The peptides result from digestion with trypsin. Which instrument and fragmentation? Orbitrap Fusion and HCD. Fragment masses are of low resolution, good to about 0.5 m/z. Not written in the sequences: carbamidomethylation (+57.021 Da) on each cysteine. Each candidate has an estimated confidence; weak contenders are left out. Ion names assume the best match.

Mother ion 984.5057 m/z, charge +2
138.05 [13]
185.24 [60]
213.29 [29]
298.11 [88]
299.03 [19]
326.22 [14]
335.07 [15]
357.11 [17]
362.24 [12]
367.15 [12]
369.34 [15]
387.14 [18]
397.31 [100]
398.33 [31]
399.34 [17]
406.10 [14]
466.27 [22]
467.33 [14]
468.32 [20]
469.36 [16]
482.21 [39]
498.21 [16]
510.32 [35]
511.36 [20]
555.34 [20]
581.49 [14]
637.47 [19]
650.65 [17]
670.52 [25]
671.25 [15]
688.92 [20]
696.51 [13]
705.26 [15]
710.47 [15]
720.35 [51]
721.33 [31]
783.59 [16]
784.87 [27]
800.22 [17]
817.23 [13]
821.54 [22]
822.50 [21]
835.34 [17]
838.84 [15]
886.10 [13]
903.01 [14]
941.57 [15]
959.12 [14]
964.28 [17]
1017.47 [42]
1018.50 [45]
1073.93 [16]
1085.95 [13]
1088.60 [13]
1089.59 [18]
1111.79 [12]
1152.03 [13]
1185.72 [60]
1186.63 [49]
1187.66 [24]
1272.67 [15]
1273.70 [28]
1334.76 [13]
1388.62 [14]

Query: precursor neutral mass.
1966.997 Da [(m/z − 1.00728) × 2].

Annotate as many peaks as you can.
* 335.07 = y2 +CR
* 406.10 = y3 +A
* 720.35 = y6 +PCG
* 821.54 = y7 +T
* 1017.47 = y9 +PV
* 1088.60 = y10 +A
* 1185.72 = y11 +P
* 1272.67 = y12 +S
* 185.24 = b2 +AI
* 298.11 = b3 +L
* 397.31 = b4 +V
* 510.32 = b5 +L
* 581.49 = b6 +A
* 696.51 = b7 +D
* 783.59 = b8 +S
* 369.34 = a4
* 398.33 = b4 isotope
* 721.33 = y6 isotope
* 1186.63 = y11 isotope

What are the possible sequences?
AILVLADSPAPVTPCGACR (near certain)

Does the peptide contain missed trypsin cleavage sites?
No missed cleavages.

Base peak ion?
The identity of the m/z 397.31 peak is b4: the first 4 residues (AILV), charge 1+.

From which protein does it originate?
Cytidine deaminase (cdd, A0AAX3W9H5), residues 75 to 93; number of other genes with the same peptide: 1.